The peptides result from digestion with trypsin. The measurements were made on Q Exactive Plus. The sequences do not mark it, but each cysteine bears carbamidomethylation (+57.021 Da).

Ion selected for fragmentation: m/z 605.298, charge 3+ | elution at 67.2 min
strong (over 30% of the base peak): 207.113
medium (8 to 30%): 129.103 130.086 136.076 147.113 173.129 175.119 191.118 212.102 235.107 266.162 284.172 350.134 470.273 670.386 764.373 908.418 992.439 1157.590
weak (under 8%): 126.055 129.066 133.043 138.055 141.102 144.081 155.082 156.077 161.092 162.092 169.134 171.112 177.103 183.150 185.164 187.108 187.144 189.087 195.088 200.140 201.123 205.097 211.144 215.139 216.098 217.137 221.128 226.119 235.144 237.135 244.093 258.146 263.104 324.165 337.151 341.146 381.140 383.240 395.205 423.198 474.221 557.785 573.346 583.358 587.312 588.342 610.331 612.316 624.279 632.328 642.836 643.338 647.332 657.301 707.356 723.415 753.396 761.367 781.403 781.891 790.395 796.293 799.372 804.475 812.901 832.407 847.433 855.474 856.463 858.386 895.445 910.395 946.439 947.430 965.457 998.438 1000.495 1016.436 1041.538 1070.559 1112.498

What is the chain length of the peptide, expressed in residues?
Its length is 18 residues.

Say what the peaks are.
| m/z | ion |
|---|---|
| 147.113 | y1 |
| 284.172 | y2 |
| 383.240 | y3 |
| 470.273 | y4 |
| 583.358 | y5 |
| 670.386 | y6 |
| 855.474 | y8 |
| 1070.559 | y11 |
| 1157.590 | y12 |
| 790.395 | y16++ |
| 235.107 | b2 |
| 350.134 | b3 |
| 657.301 | b6 |
| 1016.436 | b11 |
| 129.103 | y1-H2O |
| 130.086 | y1-NH3 |
| 266.162 | y2-H2O |
| 781.891 | y16-NH3++ |
| 998.438 | b11-H2O |
| 207.113 | a2 |
| 216.098 | GGT internal |
| 324.165 | SVH internal |
| 395.205 | LGHS internal |
| 423.198 | DLGH internal |

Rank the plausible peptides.
  SFDLGHSGGTGQSISVHK	firm

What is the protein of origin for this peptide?
Cytospin-B (Specc1, Q5SXY1), residues 826 to 843.

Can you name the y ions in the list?
y1, y2, y3, y4, y5, y6, y8, y11, y12 and y16.

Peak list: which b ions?
b2, b3, b6 and b11.

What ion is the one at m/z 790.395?
That's y16++ at m/z 790.395, in other words the last 16 residues (DLGHSGGTGQSISVHK), charge 2+.